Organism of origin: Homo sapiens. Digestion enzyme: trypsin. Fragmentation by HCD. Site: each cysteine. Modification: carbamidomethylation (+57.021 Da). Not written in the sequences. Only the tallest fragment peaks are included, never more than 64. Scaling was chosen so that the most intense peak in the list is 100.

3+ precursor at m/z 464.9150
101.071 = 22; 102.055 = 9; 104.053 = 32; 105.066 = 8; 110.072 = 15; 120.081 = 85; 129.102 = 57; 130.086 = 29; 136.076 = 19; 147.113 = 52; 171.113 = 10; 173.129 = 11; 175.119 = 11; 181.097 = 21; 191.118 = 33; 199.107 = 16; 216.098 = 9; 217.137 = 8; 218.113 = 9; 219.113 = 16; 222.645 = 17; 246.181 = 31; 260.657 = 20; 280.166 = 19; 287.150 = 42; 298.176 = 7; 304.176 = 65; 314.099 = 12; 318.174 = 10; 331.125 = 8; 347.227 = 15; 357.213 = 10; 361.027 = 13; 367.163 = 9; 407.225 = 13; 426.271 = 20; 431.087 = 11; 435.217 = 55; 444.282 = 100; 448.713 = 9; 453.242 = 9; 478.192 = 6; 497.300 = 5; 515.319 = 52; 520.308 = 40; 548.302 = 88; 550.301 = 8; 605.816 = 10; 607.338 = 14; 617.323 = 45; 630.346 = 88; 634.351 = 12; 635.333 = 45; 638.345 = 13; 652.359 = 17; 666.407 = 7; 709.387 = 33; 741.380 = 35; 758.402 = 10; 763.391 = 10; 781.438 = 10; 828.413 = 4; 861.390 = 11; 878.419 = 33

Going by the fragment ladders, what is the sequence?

The 3+ precursor ion, m/z 464.9150, has neutral mass 1391.723 Da.

y series, C-terminal residue first, counted from water plus a proton (19.018):
y1 147.113: +128.095 = K
y2 246.181: +99.068 = V
y3 347.227: +101.046 = T
y4 444.282: +97.055 = P
y5 515.319: +71.037 = A
y6 630.346: +115.027 = D
y7 758.402: +128.056 = Q
Last y ion to MH+: 634.33 = a gap of unknown composition

Beginning at a proton (1.007), read the b ions from the N-terminus:
b2 304.176: +303.169 = a gap that may be F + R (this step gives no order)
b3 435.217: +131.041 = M
b4 548.302: +113.085 = L/I
b5 635.333: +87.031 = S
b6 763.391: +128.058 = Q
b7 878.419: +115.028 = D

What the steps support is [gap 303.169]MLSQDAPTVK; they leave the rest open. L = Leu or Ile.

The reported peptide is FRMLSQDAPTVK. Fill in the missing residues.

FR accounts for the 303.169 gap (calc. 303.170).
Total: 1391.723 Da calculated, 1391.723 Da from the precursor.

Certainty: 99%
Annotation: y4 at 444.282, b4 at 548.302, y6 at 630.346, F immonium at 120.081, b2 at 304.176, y1-H2O at 129.102, b3 at 435.217, y1 at 147.113, y5 at 515.319, b5-H2O at 617.323, b5 at 635.333, b2-NH3 at 287.150, a4 at 520.308, y7-NH3 at 741.380, b7 at 878.419, M immonium at 104.053, y2 at 246.181, y1-NH3 at 130.086, Q immonium at 101.071, int(PT-H2O) at 181.097, y4-H2O at 426.271, int(PTV-H2O) at 280.166, y4^2 at 222.645, int(PT) at 199.107, y3 at 347.227, a5 at 607.338, a3 at 407.225, b7-NH3 at 861.390, int(PT-CO) at 171.113, y7 at 758.402, b5^2 at 318.174, b6 at 763.391, b3^2 at 218.113, int(SQ) at 216.098, int(SQD) at 331.125, int(PTV) at 298.176, y8-NH3 at 828.413